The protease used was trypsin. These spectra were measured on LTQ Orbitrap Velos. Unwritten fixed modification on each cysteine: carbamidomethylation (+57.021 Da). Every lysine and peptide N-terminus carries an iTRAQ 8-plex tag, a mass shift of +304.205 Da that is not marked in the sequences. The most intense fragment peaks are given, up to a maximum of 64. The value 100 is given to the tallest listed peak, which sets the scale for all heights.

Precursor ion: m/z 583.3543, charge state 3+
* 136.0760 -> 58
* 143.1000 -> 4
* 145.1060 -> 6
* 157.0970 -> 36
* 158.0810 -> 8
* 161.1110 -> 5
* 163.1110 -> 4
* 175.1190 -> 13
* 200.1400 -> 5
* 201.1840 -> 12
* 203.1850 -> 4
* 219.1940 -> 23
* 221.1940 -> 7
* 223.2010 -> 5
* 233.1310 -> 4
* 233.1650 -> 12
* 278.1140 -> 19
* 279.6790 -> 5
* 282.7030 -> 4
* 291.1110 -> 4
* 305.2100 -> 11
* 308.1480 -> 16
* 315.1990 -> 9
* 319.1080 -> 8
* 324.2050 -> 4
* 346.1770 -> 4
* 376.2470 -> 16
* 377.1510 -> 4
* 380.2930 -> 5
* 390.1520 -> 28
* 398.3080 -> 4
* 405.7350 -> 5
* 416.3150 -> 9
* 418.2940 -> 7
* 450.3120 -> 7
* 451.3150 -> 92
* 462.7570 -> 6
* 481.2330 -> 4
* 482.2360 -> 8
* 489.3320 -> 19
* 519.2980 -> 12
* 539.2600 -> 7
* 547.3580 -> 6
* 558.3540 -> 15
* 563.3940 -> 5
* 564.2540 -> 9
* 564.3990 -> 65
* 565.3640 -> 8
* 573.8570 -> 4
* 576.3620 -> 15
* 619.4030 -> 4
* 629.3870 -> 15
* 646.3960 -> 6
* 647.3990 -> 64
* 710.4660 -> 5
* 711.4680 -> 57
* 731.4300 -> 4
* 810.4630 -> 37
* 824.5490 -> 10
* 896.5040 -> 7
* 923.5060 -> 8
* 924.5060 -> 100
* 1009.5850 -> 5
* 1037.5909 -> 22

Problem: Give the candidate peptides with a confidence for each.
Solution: ALSAYNIFIK - firm, 99%

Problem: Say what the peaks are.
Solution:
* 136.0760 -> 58 immonium Y
* 143.1000 -> 4 ?
* 145.1060 -> 6 ?
* 157.0970 -> 36 ?
* 158.0810 -> 8 ?
* 161.1110 -> 5 ?
* 163.1110 -> 4 ?
* 175.1190 -> 13 ?
* 200.1400 -> 5 ?
* 201.1840 -> 12 ?
* 203.1850 -> 4 ?
* 219.1940 -> 23 ?
* 221.1940 -> 7 ?
* 223.2010 -> 5 ?
* 233.1310 -> 4 ?
* 233.1650 -> 12 ?
* 278.1140 -> 19 internal YN
* 279.6790 -> 5 ?
* 282.7030 -> 4 y2 2+
* 291.1110 -> 4 ?
* 305.2100 -> 11 cleaved tag
* 308.1480 -> 16 ?
* 315.1990 -> 9 ?
* 319.1080 -> 8 ?
* 324.2050 -> 4 ?
* 346.1770 -> 4 ?
* 376.2470 -> 16 b1
* 377.1510 -> 4 ?
* 380.2930 -> 5 ?
* 390.1520 -> 28 ?
* 398.3080 -> 4 ?
* 405.7350 -> 5 ?
* 416.3150 -> 9 ?
* 418.2940 -> 7 ?
* 450.3120 -> 7 ?
* 451.3150 -> 92 y1
* 462.7570 -> 6 ?
* 481.2330 -> 4 ?
* 482.2360 -> 8 ?
* 489.3320 -> 19 b2
* 519.2980 -> 12 ?
* 539.2600 -> 7 ?
* 547.3580 -> 6 ?
* 558.3540 -> 15 b3-H2O
* 563.3940 -> 5 ?
* 564.2540 -> 9 ?
* 564.3990 -> 65 y2
* 565.3640 -> 8 ?
* 573.8570 -> 4 ?
* 576.3620 -> 15 b3
* 619.4030 -> 4 a4
* 629.3870 -> 15 b4-H2O
* 646.3960 -> 6 ?
* 647.3990 -> 64 b4
* 710.4660 -> 5 ?
* 711.4680 -> 57 y3
* 731.4300 -> 4 ?
* 810.4630 -> 37 b5
* 824.5490 -> 10 y4
* 896.5040 -> 7 a6
* 923.5060 -> 8 ?
* 924.5060 -> 100 b6
* 1009.5850 -> 5 ?
* 1037.5909 -> 22 b7

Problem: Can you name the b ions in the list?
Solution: b1, b2, b3, b4, b5, b6 and b7.